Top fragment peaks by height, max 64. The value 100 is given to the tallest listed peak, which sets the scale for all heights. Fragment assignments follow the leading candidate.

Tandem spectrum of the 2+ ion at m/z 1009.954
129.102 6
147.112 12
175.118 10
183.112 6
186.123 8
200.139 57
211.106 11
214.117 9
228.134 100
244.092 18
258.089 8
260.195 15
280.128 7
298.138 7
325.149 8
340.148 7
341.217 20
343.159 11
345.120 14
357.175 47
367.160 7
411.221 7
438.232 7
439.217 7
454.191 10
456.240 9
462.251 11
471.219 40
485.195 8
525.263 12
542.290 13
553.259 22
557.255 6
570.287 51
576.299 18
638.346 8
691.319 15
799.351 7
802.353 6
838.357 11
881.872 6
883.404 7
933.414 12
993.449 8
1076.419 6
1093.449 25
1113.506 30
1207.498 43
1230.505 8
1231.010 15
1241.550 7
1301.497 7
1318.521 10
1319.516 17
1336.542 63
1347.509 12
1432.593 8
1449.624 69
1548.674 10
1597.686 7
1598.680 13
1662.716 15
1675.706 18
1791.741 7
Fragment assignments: y1-H2O (129.102); y1 (147.112); internal NV-CO (186.123); a2 (200.139); b2-NH3 (211.106); internal NV (214.117); b2 (228.134); internal EN (244.092); y2 (260.195); internal ENV-H2O (325.149); b3-NH3 (340.148); internal ENV (343.159); b3 (357.175); b4-NH3 (454.191); internal LENV (456.240); y4 (462.251); b4 (471.219); a5 (542.290); b5-NH3 (553.259); b5 (570.287); y5 (576.299); y6 (691.319); y7-NH3 (802.353); y8 (933.414); y9-NH3 (1076.419); y9 (1093.449); y10 (1207.498); y11-H2O (1318.521); y11-NH3 (1319.516); y11 (1336.542); y12-NH3 (1432.593); y12 (1449.624); y13 (1548.674); y14 (1662.716)
Leading candidate: NLENVIENC[Carbamidomethyl]NQDNSDLK (firm)
Mods: carbamidomethylation on C9
Chemical formula: C80H131N25O34S
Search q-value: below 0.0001
Protein match: Rootletin-like isoform X1 (LOC116290534, A0A6P8HCS5)
Residues: 1432-1448
Neutral mass: 2017.893 Da

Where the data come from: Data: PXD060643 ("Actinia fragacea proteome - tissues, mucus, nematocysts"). The sample was obtained from Actinia fragacea. Conditions of this sample: material: nematocysts; extract: SDT buffer protein extract, trypsin digest. Cleaved with trypsin. The instrument was Q Exactive HF.